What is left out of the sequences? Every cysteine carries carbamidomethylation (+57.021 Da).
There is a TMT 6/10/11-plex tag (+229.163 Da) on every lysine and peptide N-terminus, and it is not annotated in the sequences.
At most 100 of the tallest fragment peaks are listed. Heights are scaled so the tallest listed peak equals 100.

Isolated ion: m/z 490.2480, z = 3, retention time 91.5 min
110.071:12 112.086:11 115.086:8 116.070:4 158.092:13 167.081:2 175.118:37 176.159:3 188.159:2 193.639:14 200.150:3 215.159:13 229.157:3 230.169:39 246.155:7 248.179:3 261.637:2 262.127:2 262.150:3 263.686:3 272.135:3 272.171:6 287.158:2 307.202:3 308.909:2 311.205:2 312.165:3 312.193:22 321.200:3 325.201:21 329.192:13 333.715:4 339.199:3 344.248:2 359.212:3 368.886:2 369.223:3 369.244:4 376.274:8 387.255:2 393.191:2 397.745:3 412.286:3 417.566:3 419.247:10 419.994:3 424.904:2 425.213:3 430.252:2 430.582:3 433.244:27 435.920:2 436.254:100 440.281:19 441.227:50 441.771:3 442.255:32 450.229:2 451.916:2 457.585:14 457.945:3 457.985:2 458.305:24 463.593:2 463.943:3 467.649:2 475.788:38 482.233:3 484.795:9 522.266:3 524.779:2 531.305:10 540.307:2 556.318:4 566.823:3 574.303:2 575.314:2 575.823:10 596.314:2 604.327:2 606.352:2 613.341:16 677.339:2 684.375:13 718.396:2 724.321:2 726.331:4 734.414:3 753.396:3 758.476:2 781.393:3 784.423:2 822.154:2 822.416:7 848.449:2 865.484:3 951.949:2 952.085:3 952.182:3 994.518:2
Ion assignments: 175.118 is y1 +R, 246.155 is y2 +A, 393.191 is y3 +M[Oxidation], 677.339 is y6 +GNI, 193.639 is b1^2 +R, 229.157 is b2^2 +A, 425.213 is b6^2, 482.233 is b7^2 +N, 158.092 is y1-NH3, 329.192 is y3-CH4SO, 556.318 is y5-CH4SO, 613.341 is y6-CH4SO, 684.375 is y7-CH4SO, 440.281 is b2-NH3, 312.193 is b4-H3PO4^2, 865.484 is b7-H3PO4, 433.244 is b7-H3PO4^2, 457.585 is precursor-H3PO4^3, 112.086 is immonium R-NH3, 230.169 is whole tag
Rank 1: RAPS[Phospho]AGNIM[Oxidation]AR
How sure: 0.99
Mods: phosphorylation on S4 and oxidation on M9
Chemical formula: C54[13C]4H103N19[15N]O20PS
Monoisotopic mass: 1467.7220 Da
Precursor mass error: +0.1 ppm
Intensity explained: 34%
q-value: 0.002
Species: Chlamydomonas reinhardtii
Neutral mass: 1467.722 Da

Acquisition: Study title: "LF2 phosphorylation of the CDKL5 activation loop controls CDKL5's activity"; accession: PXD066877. Derived from Chlamydomonas reinhardtii. Sample details: method: TMT 6-plex, Q Exactive Plus. Proteolysis was carried out with trypsin. Fragmentation: HCD.